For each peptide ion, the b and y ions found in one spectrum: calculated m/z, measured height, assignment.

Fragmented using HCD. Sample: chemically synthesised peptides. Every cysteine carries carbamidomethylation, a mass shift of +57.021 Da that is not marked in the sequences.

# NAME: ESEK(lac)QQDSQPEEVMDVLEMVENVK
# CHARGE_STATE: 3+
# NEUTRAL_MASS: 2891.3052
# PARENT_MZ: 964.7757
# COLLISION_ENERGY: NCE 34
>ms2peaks
147.113 (71) [y1]
217.082 (15) [b2]
246.181 (19) [y2]
360.224 (66) [y3]
489.267 (49) [y4]
546.241 (31) [b4]
588.335 (55) [y5]
674.299 (21) [b5]
719.376 (58) [y6]
802.358 (20) [b6]
848.418 (80) [y7]
859.365 (19) [b14 2+]
961.502 (100) [y8]
1060.571 (35) [y9]
1132.475 (89) [b9]
1175.598 (81) [y10]
1306.638 (62) [y11]
1405.707 (41) [y12]
END

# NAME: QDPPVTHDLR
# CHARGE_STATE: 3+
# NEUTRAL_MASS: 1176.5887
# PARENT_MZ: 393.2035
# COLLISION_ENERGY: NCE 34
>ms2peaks
175.119 (62) [y1]
244.093 (4) [b2]
270.648 (19) [y4 2+]
288.203 (100) [y2]
321.172 (10) [y5 2+]
341.146 (7) [b3]
370.706 (6) [y6 2+]
403.230 (61) [y3]
419.233 (26) [y7 2+]
438.198 (2) [b4]
467.759 (5) [y8 2+]
540.289 (25) [y4]
641.337 (60) [y5]
740.405 (21) [y6]
837.458 (32) [y7]
END

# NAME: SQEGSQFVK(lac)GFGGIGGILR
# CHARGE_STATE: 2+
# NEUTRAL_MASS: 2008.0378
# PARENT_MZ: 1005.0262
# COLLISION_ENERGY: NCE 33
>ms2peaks
175.119 (17) [y1]
216.098 (32) [b2]
288.203 (7) [y2]
345.140 (7) [b3]
401.287 (2) [y3]
402.162 (7) [b4]
458.309 (5) [y4]
489.194 (1) [b5]
515.330 (21) [y5]
617.253 (4) [b6]
628.414 (4) [y6]
685.436 (10) [y7]
742.457 (33) [y8]
764.321 (5) [b7]
863.389 (2) [b8]
889.525 (14) [y9]
946.547 (100) [y10]
1063.505 (2) [b9]
1146.663 (93) [y11]
1245.731 (43) [y12]
1392.800 (39) [y13]
1520.858 (9) [y14]
1607.890 (6) [y15]
1664.912 (6) [y16]
1793.954 (6) [y17]
END

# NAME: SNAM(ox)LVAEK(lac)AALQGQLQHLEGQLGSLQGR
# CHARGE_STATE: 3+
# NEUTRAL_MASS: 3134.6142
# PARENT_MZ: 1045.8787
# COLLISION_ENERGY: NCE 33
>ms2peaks
175.119 (30) [y1]
202.082 (40) [b2]
232.140 (27) [y2]
273.119 (83) [b3]
360.199 (35) [y3]
420.155 (63) [b4]
473.283 (13) [y4]
533.239 (52) [b5]
560.315 (11) [y5]
617.337 (53) [y6]
632.307 (21) [b6]
647.847 (8) [y12 2+]
730.421 (31) [y7]
768.418 (6) [y14 2+]
832.387 (7) [b8]
832.447 (7) [y15 2+]
858.479 (9) [y8]
860.958 (38) [y16 2+]
915.501 (76) [y9]
924.987 (13) [y17 2+]
981.529 (32) [y18 2+]
1017.048 (66) [y19 2+]
1044.543 (71) [y10]
1052.567 (60) [y20 2+]
1152.625 (34) [y21 2+]
1157.627 (72) [y11]
1217.146 (35) [y22 2+]
1252.664 (100) [y23 2+]
1294.686 (86) [y12]
1302.199 (47) [y24 2+]
1358.741 (31) [y25 2+]
1422.745 (37) [y13]
1535.829 (25) [y14]
1663.887 (6) [y15]
1720.909 (37) [y16]
1848.968 (17) [y17]
1962.052 (7) [y18]
END

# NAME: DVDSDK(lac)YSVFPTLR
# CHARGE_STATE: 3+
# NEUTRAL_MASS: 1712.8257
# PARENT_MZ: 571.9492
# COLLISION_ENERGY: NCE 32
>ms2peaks
175.119 (18) [y1]
215.103 (27) [b2]
243.655 (15) [y4 2+]
288.203 (11) [y2]
330.130 (3) [b3]
366.724 (1) [y6 2+]
389.251 (10) [y3]
410.240 (4) [y7 2+]
486.303 (100) [y4]
633.372 (58) [y5]
732.305 (10) [b6]
732.440 (22) [y6]
770.364 (1) [b13 2+]
819.472 (23) [y7]
895.368 (1) [b7]
982.400 (8) [b8]
982.536 (5) [y8]
1182.652 (2) [y9]
END

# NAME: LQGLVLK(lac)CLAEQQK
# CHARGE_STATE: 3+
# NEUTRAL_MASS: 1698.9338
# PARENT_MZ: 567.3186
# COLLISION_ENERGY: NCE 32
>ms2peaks
138.089 (1) [y2 2+]
147.113 (23) [y1]
202.119 (4) [y3 2+]
242.150 (33) [b2]
275.171 (22) [y2]
299.171 (33) [b3]
302.158 (9) [y5 2+]
358.701 (3) [y6 2+]
403.230 (16) [y3]
412.255 (21) [b4]
412.766 (19) [b7 2+]
438.716 (2) [y7 2+]
511.324 (32) [b5]
532.273 (44) [y4]
538.774 (1) [y8 2+]
603.310 (100) [y5]
624.408 (32) [b6]
716.394 (59) [y6]
729.903 (1) [y12 2+]
793.932 (1) [y13 2+]
824.524 (17) [b7]
876.424 (1) [y7]
984.555 (1) [b8]
END

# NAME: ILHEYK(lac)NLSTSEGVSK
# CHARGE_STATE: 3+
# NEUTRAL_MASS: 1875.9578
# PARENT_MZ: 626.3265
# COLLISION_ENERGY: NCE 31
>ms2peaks
147.113 (36) [y1]
227.175 (6) [b2]
234.145 (32) [y2]
333.213 (8) [y3]
354.182 (1) [y7 2+]
364.234 (11) [b3]
390.235 (19) [y4]
397.698 (1) [y8 2+]
428.732 (11) [b6 2+]
485.753 (15) [b7 2+]
493.277 (16) [b4]
519.277 (17) [y5]
542.295 (15) [b8 2+]
606.309 (47) [y6]
656.340 (18) [b5]
707.357 (59) [y7]
744.372 (2) [b12 2+]
757.373 (7) [y13 2+]
794.389 (100) [y8]
822.417 (12) [b14 2+]
856.456 (29) [b6]
907.473 (6) [y9]
970.499 (52) [b7]
1021.516 (7) [y10]
1083.583 (1) [b8]
END

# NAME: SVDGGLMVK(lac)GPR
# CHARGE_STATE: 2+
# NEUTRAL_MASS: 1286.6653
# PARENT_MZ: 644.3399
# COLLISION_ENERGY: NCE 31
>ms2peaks
175.119 (100) [y1]
187.108 (59) [b2]
272.172 (21) [y2]
302.135 (12) [b3]
329.193 (45) [y3]
380.213 (6) [y6 2+]
416.178 (2) [b5]
436.755 (2) [y7 2+]
529.262 (6) [b6]
529.309 (30) [y4]
551.290 (1) [y10 2+]
628.378 (57) [y5]
759.418 (66) [y6]
872.502 (19) [y7]
929.524 (13) [y8]
959.487 (1) [b9]
986.545 (28) [y9]
1101.572 (77) [y10]
1200.641 (1) [y11]
END

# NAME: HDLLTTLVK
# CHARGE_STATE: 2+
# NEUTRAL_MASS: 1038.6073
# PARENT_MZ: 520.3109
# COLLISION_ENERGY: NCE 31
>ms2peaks
147.113 (100) [y1]
240.134 (4) [b4 2+]
246.181 (36) [y2]
253.093 (46) [b2]
290.658 (1) [b5 2+]
341.182 (2) [b6 2+]
359.265 (3) [y3]
366.177 (10) [b3]
397.724 (2) [b7 2+]
460.313 (9) [y4]
479.261 (5) [b4]
561.361 (2) [y5]
580.309 (9) [b5]
674.445 (3) [y6]
681.357 (14) [b6]
787.529 (12) [y7]
794.441 (14) [b7]
893.509 (4) [b8]
902.556 (17) [y8]
END

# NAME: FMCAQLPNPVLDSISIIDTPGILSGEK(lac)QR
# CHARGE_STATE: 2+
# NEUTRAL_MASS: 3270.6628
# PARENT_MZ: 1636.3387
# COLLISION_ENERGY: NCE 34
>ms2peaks
175.119 (36) [y1]
503.294 (17) [y3]
689.358 (17) [y5]
776.390 (38) [y6]
889.474 (19) [y7]
1156.632 (100) [y10]
1257.680 (80) [y11]
1372.707 (23) [y12]
1685.907 (31) [y15]
END